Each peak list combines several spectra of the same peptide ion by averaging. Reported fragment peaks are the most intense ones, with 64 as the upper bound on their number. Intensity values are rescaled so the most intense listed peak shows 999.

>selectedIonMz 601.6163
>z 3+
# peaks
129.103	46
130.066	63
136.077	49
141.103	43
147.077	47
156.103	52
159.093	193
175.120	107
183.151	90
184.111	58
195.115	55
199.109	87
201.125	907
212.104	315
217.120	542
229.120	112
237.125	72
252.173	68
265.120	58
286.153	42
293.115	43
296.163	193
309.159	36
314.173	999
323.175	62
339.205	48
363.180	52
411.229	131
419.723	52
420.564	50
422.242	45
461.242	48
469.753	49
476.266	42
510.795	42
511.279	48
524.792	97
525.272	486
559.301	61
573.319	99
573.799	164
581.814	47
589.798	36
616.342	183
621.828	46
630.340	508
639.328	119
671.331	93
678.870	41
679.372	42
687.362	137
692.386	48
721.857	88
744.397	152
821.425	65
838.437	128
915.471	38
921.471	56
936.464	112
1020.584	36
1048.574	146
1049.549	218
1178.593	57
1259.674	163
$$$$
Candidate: SSWTYELDENGFAKR
Reliability: 99%
Elemental formula: C80H115N21O27; Calculated mass: 1801.8271 Da; Explained intensity: 19%; Bond coverage: 8 of 14; Source protein: Formate dehydrogenase-O major subunit (fdoG, P32176); Taxon: Escherichia coli; Residues the ladder does not order: S1-W3, N10-K14
Peaks accounted for: {"525.272": "y9^2", "1049.549": "y9", "159.093": "Imm-W", "936.464": "y8", "175.120": "y1", "671.331": "y11^2", "721.857": "y12^2", "821.425": "y7", "1178.593": "y10", "136.077": "Imm-Y", "692.386": "y6", "147.077": "a2", "589.798": "y10^2"}

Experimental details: The sample originates from Escherichia coli. Which fragmentation method? HCD.